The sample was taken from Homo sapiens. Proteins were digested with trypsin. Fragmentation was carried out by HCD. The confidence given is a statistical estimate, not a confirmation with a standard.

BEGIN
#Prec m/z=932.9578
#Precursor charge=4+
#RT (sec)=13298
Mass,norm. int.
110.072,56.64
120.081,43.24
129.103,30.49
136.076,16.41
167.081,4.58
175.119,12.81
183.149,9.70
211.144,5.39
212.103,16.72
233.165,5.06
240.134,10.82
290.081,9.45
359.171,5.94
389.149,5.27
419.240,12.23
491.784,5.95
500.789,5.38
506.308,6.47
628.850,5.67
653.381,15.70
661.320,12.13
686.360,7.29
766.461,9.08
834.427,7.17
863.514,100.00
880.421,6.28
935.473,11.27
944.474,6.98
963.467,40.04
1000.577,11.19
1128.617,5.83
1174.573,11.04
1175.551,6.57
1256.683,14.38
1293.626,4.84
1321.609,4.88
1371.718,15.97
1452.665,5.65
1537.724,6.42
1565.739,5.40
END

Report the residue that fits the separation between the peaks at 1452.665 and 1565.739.
Taking the difference yields 113.074, in agreement with leucine or isoleucine (L/I), residue mass 113.084.

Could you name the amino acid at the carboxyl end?
Arginine, symbol R.

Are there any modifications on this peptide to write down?
Yes. Modification(s): carbamidomethylation on C18 and deamidation on N21.

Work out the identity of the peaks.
[(110.07, "imm. H"), (120.08, "imm. F"), (136.08, "imm. Y"), (175.12, "y1"), (183.15, "int. PL-CO"), (211.14, "int. PL"), (212.10, "int. PN"), (290.08, "int. C[Carbamidomethyl]E"), (359.17, "int. PNF"), (389.15, "int. C[Carbamidomethyl]EV"), (419.24, "b3"), (500.79, "y8++"), (506.31, "y4"), (628.85, "y12++"), (653.38, "y5"), (661.32, "b12++"), (686.36, "y13++"), (766.46, "y6"), (834.43, "b8"), (863.51, "y7"), (880.42, "y16++"), (935.47, "y17-H2O++"), (944.47, "y17++"), (963.47, "b9"), (1000.58, "y8"), (1128.62, "y10"), (1174.57, "b11"), (1256.68, "y12"), (1321.61, "b12"), (1371.72, "y13"), (1452.67, "b13"), (1565.74, "b14")]

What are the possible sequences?
YVRPGGGFEPNFMLFEKC[Carbamidomethyl]EVN[Deamidated]GAGAHPLFAFLR
P(correct): 99%

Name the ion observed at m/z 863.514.
The peak at m/z 863.514 is y7: the last 7 residues (PLFAFLR), charge 1+.

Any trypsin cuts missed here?
Cleavage did not occur after K17; the total is 1.

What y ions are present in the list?
y1, y4, y5, y6, y7, y8, y10, y12, y13, y16 and y17.

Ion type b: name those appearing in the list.
b3, b8, b9, b11, b12, b13 and b14.